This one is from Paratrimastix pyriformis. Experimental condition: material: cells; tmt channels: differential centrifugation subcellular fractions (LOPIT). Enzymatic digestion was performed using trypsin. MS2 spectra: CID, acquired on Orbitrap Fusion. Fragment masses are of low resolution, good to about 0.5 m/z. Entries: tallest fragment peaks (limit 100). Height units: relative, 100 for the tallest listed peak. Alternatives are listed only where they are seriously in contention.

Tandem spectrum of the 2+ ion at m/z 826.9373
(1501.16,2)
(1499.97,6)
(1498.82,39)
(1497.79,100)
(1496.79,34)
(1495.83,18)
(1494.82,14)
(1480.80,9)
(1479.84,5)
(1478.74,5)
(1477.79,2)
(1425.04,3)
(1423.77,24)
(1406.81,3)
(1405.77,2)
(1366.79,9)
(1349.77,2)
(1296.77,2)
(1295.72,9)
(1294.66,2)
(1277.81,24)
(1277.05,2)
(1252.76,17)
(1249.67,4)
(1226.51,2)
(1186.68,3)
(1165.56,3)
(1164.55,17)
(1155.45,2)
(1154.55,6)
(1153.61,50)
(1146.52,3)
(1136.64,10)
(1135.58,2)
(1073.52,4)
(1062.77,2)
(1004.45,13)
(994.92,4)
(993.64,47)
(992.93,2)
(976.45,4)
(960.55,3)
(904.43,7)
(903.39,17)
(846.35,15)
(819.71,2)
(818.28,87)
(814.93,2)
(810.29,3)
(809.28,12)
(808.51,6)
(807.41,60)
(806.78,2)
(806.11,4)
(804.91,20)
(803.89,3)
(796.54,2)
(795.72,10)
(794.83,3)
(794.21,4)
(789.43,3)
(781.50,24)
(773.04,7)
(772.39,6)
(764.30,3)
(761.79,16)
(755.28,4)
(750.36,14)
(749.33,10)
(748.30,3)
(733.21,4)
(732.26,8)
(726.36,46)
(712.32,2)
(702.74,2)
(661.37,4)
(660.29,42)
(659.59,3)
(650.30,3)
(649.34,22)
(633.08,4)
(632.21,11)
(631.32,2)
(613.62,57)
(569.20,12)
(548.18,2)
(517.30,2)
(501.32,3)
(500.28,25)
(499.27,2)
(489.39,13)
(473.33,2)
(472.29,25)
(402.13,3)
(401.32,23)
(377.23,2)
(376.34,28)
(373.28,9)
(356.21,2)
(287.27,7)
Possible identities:
#1 [TMT6plex]-GNVC[Carbamidomethyl]WGTC[Carbamidomethyl]LK[TMT6plex] (confidence 0.99)
Chemical formula: C66[13C]8H119N17[15N]2O19S2; Monoisotopic mass: 1651.8580 Da; Error: +1.2 ppm; Matched intensity: 52%; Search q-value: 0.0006; Precursor neutral mass: 1651.860 Da; Residues the ladder does not order: none
Fragment ions: b1 (287.27), a2 (373.28), y1 (376.34), y1 M+1 (377.23), b2 (401.32), b2 M+1 (402.13), a3 or y2-NH3 (472.29), y2 (489.39), b3 (500.28), b3 M+1 (501.32), y3-H2O (631.32), a4 or y3-NH3 (632.21), y3 (649.34), y3 M+1 (650.30), b4 (660.29), b4 M+1 (661.37), y4 (750.36), y5-H2O (789.43), y5 (807.41), y5 M+1 (808.51), precursor-H2O++ (818.28), b5 (846.35), b6 (903.39), b6 M+1 (904.43), y6 (993.64), b7 (1004.45), y7-H2O (1135.58), y7-NH3 or a8 (1136.64), b8-H2O (1146.52), y7 (1153.61), y7 M+1 (1154.55), b8 (1164.55), b8 M+1 (1165.56), a9 (1249.67), y8 (1252.76), b9 (1277.81), y9-NH3 (1349.77), y9 (1366.79)